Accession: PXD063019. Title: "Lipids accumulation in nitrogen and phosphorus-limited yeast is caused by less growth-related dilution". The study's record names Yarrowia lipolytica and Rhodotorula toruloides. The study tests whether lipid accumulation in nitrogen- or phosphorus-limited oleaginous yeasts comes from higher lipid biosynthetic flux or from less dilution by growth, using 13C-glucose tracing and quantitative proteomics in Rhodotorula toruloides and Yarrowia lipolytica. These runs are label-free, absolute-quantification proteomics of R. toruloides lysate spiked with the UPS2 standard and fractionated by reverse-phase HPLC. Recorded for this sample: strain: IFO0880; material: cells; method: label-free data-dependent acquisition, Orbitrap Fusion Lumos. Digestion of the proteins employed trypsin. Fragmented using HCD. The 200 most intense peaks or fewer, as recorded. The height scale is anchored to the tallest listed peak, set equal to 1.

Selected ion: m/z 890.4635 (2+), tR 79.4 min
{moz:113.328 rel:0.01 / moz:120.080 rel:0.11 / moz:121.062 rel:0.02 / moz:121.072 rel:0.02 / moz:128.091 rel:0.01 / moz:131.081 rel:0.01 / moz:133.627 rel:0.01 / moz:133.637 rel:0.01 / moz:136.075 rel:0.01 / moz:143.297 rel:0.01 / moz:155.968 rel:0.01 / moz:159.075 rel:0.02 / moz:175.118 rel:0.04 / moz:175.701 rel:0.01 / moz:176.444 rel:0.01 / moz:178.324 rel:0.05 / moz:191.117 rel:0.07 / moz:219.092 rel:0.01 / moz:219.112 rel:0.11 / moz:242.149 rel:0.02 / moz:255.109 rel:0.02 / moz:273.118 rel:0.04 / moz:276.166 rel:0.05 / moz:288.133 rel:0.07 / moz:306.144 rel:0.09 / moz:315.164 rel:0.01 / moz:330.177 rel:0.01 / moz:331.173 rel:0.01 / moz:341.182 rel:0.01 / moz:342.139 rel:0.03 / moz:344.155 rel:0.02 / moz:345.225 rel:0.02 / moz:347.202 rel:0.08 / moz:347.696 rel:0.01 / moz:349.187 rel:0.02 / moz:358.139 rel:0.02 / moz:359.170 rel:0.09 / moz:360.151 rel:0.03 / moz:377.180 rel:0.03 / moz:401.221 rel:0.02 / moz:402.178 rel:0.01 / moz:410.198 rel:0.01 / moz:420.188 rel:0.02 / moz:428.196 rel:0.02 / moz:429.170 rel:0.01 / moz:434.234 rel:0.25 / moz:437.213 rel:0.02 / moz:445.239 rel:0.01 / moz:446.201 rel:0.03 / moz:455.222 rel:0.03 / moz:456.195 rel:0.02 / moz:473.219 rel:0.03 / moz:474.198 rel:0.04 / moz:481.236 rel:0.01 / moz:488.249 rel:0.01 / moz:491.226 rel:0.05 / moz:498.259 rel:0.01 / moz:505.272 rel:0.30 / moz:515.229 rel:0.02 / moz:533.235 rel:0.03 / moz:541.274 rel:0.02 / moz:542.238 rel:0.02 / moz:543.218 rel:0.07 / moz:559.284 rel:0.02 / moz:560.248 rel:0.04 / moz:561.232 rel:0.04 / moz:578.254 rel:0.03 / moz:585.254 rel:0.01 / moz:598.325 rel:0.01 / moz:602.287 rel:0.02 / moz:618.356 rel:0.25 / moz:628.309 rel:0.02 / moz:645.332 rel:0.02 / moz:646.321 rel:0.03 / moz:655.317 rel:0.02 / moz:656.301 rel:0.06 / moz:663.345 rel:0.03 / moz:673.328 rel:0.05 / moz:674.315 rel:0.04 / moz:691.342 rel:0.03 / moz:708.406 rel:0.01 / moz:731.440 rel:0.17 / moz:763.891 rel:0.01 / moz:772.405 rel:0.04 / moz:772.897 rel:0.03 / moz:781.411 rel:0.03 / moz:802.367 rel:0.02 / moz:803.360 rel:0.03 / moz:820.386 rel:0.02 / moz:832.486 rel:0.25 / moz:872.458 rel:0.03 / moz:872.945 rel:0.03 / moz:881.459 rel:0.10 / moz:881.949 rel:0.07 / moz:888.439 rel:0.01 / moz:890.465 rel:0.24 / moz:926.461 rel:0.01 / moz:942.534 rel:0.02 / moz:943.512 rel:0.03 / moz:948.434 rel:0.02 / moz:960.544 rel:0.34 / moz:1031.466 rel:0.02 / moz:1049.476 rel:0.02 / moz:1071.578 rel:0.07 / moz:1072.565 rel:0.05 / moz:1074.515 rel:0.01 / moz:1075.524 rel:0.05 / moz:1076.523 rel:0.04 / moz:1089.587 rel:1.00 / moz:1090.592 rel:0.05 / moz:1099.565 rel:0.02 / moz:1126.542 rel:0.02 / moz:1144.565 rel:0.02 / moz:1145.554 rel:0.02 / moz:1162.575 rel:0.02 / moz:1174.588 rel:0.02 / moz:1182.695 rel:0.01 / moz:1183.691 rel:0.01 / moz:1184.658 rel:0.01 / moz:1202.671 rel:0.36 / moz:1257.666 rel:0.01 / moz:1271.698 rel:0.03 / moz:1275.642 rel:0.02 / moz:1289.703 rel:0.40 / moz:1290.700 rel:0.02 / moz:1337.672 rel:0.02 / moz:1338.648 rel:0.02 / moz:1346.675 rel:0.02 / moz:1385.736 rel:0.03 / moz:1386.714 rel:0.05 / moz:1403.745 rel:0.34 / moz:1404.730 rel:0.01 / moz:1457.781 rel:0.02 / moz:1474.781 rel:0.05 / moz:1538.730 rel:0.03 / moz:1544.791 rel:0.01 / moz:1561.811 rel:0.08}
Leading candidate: FASANSIEQTLLASATR (prob. 0.99)
Modifications: none; Molecular formula: C76H126N22O27; Explained intensity: 82%; Protein: BY PROTMAP: gi|472583352|gb|EMS20995.1| SNF3 family helicase/atpase [Rhodosporidium toruloides NP11] gi|647401772|emb|CDR48127.1| RHTO0S16e01838g1_1 [Rhodosporidium toruloides] (FGENESH: predicted gene_2.250, A0A0K3C9L0); Residues: 734-750; Residues the ladder does not order: F1-A2
Fragment ions:
imm(F)	120.080
int. AS-CO	131.081
int. AS	159.075
y1	175.118
a2	191.117
b2	219.112
int. SAN-H2O	255.109
int. SAN	273.118
y2	276.166
b3-H2O	288.133
b3	306.144
int. NSI	315.164
y3-NH3	330.177
int. ASAN	344.155
y3	347.202
a4	349.187
b4-H2O	359.170
int. SANS	360.151
b4	377.180
y4	434.234
b5-NH3	474.198
y5-NH3	488.249
b5	491.226
y5	505.272
b6-H2O	560.248
b6-NH3	561.232
b6	578.254
y6	618.356
a7	663.345
b7-H2O	673.328
b7-NH3	674.315
b7	691.342
y7	731.440
y15-H2O(2+)	772.405
y15-NH3(2+)	772.897
y15(2+)	781.411
b8-H2O	802.367
b8-NH3	803.360
b8	820.386
y8	832.486
precursor-H2O(2+)	881.459
precursor-NH3(2+)	881.949
precursor(2+)	890.465
y9-H2O	942.534
y9-NH3	943.512
b9	948.434
y9	960.544
b10-H2O	1031.466
b10	1049.476
y10-H2O	1071.578
y10-NH3	1072.565
y10	1089.587
y10 isotope	1090.592
b11-H2O	1144.565
b11-NH3	1145.554
b11	1162.575
y11-H2O	1184.658
y11	1202.671
y12-H2O	1271.698
b12	1275.642
y12	1289.703
y12 isotope	1290.700
y13-H2O	1385.736
y13-NH3	1386.714
y13	1403.745
y14	1474.781
y15-NH3	1544.791
y15	1561.811